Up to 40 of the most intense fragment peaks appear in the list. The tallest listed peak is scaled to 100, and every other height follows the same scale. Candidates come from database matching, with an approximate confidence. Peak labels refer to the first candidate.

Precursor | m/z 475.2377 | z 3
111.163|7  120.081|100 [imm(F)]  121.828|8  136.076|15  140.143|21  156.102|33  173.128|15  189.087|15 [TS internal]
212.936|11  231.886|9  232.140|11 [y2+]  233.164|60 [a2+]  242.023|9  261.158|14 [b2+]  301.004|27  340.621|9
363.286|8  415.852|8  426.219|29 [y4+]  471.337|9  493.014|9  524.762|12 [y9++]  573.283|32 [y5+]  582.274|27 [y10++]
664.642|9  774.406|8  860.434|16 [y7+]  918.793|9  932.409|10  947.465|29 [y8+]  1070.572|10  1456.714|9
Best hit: FIDTSSK[Lactyl]FGHGR
Confidence: good, 85%
Explained intensity: 58%
Bond coverage: 7 of 11

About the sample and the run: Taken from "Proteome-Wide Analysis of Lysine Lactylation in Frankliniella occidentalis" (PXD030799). The material is from Frankliniella sp. BIOUG14947-G11. The sample: material: whole insect; extract: anti-lactyllysine immunoaffinity enrichment. Proteins were cut into peptides with trypsin. The mass spectrometer used was Q Exactive HF, with HCD as the fragmentation method.